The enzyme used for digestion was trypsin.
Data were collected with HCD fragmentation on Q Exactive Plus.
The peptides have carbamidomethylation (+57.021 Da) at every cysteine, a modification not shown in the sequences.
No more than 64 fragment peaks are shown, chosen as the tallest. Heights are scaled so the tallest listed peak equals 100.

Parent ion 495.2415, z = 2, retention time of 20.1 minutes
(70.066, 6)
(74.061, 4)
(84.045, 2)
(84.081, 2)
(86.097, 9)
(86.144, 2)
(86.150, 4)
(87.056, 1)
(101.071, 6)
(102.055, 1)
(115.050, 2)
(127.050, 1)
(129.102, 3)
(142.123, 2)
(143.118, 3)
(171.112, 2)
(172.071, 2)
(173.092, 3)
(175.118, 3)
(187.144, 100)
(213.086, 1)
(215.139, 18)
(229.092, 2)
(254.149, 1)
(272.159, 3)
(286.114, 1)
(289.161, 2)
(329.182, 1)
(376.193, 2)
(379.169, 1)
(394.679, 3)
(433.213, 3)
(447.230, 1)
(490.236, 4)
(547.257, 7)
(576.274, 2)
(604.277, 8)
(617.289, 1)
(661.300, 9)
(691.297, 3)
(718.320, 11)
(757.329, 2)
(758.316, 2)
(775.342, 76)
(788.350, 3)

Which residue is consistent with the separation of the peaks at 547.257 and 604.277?
Here the gap is 57.020, a match for glycine (G) with its residue mass of 57.021.

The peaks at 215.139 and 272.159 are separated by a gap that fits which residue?
The gap comes to 57.020. The residue that fits is glycine (G), residue mass 57.021.

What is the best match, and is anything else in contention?
- TLGGGGGGGSGGR 99%

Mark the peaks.
74.061  a1
86.097  imm L/I
87.056  internal-GG-CO
115.050  internal-GG
143.118  internal-LG-CO
171.112  internal-LG
172.071  internal-GGG
175.118  y1
187.144  a2
215.139  b2
229.092  internal-GGGG
254.149  b3-H2O
272.159  b3
289.161  y3
329.182  b4
376.193  y4
379.169  y11-H2O²⁺
433.213  y5
490.236  y6
547.257  y7
604.277  y8
661.300  y9
718.320  y10
757.329  y11-H2O
758.316  y11-NH3
775.342  y11

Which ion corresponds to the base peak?
The signal at m/z 187.144 is annotated a2: the first 2 residues (TL), charge 1+, minus CO.

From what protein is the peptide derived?
SRC kinase signaling inhibitor 1 (Srcin1, Q9QWI6), residues 64 to 76.

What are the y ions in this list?
y1, y3, y4, y5, y6, y7, y8, y9, y10 and y11.

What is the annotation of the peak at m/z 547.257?
m/z: 547.257 | Ion: y7 | Description: the last 7 residues (GGGSGGR), charge 1+